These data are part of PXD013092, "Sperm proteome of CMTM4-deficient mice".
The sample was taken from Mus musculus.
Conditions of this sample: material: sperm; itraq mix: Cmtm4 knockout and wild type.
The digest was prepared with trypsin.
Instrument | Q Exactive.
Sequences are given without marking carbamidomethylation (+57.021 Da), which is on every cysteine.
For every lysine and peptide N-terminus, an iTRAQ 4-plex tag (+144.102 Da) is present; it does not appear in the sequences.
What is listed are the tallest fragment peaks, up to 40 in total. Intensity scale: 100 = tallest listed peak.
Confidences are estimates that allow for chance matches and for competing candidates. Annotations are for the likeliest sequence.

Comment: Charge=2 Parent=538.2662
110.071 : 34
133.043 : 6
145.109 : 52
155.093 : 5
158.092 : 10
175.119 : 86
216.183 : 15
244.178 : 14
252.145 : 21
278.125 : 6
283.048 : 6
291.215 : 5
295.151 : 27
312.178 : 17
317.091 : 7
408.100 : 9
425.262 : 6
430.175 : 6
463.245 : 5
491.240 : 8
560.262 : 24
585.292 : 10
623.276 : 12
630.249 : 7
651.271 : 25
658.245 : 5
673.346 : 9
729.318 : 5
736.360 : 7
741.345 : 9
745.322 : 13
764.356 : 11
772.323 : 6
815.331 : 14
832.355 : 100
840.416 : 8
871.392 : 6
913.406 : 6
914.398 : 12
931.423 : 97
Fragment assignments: 110.071 (imm(H)), 133.043 (imm(C(cam))), 145.109 (tag ion), 158.092 (y1-17), 175.119 (y1), 216.183 (a1), 244.178 (b1), 295.151 (y2-17), 312.178 (y2), 408.100 (int SCC), 425.262 (y3), 463.245 (a3), 491.240 (b3), 585.292 (y4), 623.276 (a4), 651.271 (b4), 736.360 (a5), 745.322 (y5), 764.356 (b5), 815.331 (y6-17), 832.355 (y6)
Peptide call: VSCCIHR 0.99
Formula: C40[13C]3H74N15[15N]O12S2 | Theoretical neutral mass: 1074.5185 Da | Precursor error: -0.6 ppm | Matched intensity: 66% | Source protein: Beta-defensin (Defb26, Q30KN7) | Organism: Mus musculus | Residues whose order the peaks leave open: none